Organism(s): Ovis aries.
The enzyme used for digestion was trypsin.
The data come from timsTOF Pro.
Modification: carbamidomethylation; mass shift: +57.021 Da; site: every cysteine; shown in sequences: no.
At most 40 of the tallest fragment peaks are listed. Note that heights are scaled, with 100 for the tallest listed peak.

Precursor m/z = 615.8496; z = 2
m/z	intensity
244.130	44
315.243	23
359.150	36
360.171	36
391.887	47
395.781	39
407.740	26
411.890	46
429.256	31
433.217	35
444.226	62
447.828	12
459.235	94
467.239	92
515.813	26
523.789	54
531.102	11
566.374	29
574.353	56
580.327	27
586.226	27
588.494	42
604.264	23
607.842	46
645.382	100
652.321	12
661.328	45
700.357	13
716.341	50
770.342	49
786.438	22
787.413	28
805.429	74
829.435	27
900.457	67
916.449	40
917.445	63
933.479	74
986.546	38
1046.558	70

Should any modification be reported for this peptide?
No, there is none to report.

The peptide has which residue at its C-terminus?
Lysine (K).

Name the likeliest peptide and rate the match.
ALIQCAKDIAK (prob. 99%)

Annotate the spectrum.
mz,ion
360.171,int(CAK)
467.239,y8^2+
523.789,y9^2+
574.353,y5
580.327,y10^2+
645.382,y6
787.413,y7-H2O
805.429,y7
900.457,b8
916.449,y8-NH3
933.479,y8
1046.558,y9

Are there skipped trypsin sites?
1, after K7.

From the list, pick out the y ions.
y5, y6, y7, y8, y9 and y10.